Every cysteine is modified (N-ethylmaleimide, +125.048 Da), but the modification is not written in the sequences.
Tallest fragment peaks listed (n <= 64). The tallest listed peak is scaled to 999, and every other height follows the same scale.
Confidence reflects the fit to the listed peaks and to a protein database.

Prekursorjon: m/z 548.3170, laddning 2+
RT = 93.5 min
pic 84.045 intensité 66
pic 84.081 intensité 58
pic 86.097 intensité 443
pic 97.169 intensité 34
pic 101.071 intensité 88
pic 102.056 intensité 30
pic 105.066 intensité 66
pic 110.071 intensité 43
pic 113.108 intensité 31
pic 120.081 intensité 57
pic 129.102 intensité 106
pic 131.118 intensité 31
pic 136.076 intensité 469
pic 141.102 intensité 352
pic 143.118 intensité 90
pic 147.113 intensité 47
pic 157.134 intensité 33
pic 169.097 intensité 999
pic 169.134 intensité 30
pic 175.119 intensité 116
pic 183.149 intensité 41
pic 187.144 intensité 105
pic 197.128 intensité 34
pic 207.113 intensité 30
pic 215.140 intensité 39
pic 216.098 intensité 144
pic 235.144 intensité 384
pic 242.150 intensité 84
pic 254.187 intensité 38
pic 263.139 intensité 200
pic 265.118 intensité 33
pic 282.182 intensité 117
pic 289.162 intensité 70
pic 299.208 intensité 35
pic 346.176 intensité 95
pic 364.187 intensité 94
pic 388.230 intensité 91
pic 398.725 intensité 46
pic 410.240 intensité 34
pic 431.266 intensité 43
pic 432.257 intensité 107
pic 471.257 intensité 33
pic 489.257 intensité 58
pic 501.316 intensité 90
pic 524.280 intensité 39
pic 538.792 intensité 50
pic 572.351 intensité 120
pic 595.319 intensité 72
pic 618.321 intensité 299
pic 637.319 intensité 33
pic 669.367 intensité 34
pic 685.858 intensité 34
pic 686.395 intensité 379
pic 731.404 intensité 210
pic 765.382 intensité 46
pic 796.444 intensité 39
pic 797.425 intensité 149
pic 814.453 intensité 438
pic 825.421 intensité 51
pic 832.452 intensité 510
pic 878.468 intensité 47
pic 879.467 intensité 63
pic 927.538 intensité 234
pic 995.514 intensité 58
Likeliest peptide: (+26)-AAIQNALVNR
Chance of being right: 0.85
PTMs: an acetaldehyde adduct on the N-terminus
Monoisotopic mass: 1094.6196 Da
Mass error: -0.2 ppm
Bonds covered: 8 of 9
Source protein: Vinculin (Vinc, O46037)
Residues: 470-479
Order taken from the database: A1-A2
Assignments: {"175.12": "y1 +R", "289.16": "y2 +N", "388.23": "y3 +V", "501.32": "y4 +L", "572.35": "y5 +A", "686.40": "y6 +N", "814.45": "y7 +Q", "927.54": "y8 +I", "169.10": "b2 +(+26)-AA", "282.18": "b3 +I", "410.24": "b4 +Q", "524.28": "b5 +N", "595.32": "b6 +A", "669.37": "y6-NH3", "797.43": "y7-NH3", "141.10": "a2", "254.19": "a3", "242.15": "internal-IQ", "84.05": "Imm-Q-NH3", "86.10": "Imm-L/I", "101.07": "Imm-Q"}

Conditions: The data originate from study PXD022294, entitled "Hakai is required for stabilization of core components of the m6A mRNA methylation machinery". Organism of origin: Drosophila melanogaster. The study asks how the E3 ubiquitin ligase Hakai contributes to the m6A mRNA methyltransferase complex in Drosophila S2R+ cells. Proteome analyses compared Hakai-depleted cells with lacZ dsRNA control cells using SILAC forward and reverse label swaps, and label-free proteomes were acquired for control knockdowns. Sample details: strain: S2R+; material: cells; genotype: control knockdown (lacZ dsRNA). Proteins were cut into peptides with trypsin. Mass spectrometer Q Exactive Plus, fragmentation HCD.